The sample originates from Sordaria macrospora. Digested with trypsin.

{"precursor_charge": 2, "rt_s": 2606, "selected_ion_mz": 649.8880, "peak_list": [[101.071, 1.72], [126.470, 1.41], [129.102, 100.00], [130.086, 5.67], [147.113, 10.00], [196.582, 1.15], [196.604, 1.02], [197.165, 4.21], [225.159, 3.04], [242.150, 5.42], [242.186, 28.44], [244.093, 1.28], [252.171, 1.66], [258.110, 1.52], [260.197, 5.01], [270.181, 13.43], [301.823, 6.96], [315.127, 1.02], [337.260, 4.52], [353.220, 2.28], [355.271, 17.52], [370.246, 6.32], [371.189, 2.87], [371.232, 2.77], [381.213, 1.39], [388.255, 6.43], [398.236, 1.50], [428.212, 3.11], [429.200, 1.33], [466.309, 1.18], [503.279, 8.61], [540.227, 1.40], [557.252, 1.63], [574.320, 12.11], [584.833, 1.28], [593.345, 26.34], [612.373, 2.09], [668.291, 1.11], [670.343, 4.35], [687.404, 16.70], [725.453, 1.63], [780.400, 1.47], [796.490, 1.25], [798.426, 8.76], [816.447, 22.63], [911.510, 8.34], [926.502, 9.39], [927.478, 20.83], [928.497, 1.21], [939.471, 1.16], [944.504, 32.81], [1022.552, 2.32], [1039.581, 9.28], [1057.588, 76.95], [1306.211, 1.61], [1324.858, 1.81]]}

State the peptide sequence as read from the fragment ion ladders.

The precursor ion (m/z 649.8880, charge 2+) has a neutral mass of 1297.761 Da.

For the y series, read from the C-terminus and start from water plus a proton (19.018):
y1 147.113: +128.095 = K
y2 260.197: +113.084 = L/I
y3 388.255: +128.058 = Q
y4 503.279: +115.024 = D
y5 574.320: +71.041 = A
y6 687.404: +113.084 = L/I
y7 816.447: +129.043 = E
y8 944.504: +128.057 = Q
y9 1057.588: +113.084 = L/I
Between the last y ion and the whole peptide (MH+): 241.18 = possibly K + L/I

From a start of one proton (1.007), the b ions read from the N-terminal end:
b2 242.186: +241.179 = possibly K + L/I
b3 355.271: +113.085 = L/I
b5 612.373: +257.102 = possibly A + W, or C(+57.02) + P, or E + Q
b6 725.453: +113.080 = L/I
b7 796.490: +71.037 = A
b9 1039.581: +243.091 = possibly D + Q, or E + N, or G + W
Beyond the last b ion, up to the whole peptide (MH+, less water): 241.18 = possibly K + L/I

Together the steps give [241.179 Da]LQELADQLK, with each open stretch written as its mass. L is written for L/I.

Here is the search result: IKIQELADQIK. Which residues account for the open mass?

Gap 241.179 -> IK (241.179)
Calculated mass 1297.761 Da; observed 1297.761 Da.

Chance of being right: 0.99
Assignments:
- 129.102: y1-H2O
- 1057.588: y9
- 944.504: y8
- 242.186: b2
- 593.345: y10++
- 816.447: y7
- 927.478: y8-NH3
- 355.271: b3
- 687.404: y6
- 574.320: y5
- 147.113: y1
- 926.502: y8-H2O
- 1039.581: b9
- 503.279: y4
- 388.255: y3
- 370.246: y3-H2O
- 130.086: y1-NH3
- 242.150: int IQ
- 260.197: y2
- 337.260: b3-H2O
- 428.212: int LADQ
- 225.159: b2-NH3
- 371.232: y3-NH3
- 1022.552: b9-NH3
- 612.373: b5
- 101.071: immonium Q
- 725.453: b6
- 258.110: int QE
- 429.200: int ELAD
- 584.833: y10-NH3++
- 244.093: int DQ
- 796.490: b7